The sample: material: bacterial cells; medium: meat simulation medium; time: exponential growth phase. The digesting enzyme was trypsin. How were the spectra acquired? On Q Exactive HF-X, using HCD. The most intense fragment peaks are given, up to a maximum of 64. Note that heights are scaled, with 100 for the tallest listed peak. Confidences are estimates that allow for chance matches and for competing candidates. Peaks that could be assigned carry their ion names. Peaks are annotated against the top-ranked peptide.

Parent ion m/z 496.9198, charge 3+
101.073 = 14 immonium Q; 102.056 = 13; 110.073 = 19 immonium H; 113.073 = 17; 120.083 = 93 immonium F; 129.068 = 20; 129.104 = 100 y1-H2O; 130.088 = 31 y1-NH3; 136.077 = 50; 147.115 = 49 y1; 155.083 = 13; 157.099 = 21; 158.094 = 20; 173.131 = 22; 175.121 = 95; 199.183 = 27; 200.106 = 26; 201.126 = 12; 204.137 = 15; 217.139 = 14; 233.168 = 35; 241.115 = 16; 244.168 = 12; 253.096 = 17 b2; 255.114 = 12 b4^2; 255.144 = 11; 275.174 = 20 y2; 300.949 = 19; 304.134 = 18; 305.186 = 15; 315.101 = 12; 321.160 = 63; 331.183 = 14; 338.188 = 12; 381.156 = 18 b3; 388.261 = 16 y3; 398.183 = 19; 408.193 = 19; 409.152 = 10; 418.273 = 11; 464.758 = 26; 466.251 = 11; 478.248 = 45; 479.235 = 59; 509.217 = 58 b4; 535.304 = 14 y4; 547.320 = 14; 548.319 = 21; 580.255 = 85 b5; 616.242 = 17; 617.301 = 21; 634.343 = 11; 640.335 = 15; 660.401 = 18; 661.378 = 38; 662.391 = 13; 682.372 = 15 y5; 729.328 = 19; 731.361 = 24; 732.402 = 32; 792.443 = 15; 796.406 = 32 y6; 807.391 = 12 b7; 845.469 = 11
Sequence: DHQQAINFM(ox)LQK
Reliability: confident, 99%
Other candidates: none found
Formula: C64H101N19O20S | Theoretical neutral mass: 1487.7191 Da | Precursor mass error: +12.4 ppm | Matched intensity: 36% | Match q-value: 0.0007 | Observed mass: 1487.738 Da
Probably co-isolated: AGAMIEITGK, charge 2, m/z 495.78; its peaks: b2 at 129.068, b3 at 200.106, y2 at 204.137, y3 at 305.186, y4 at 418.273, y5 at 547.320, y6 at 660.401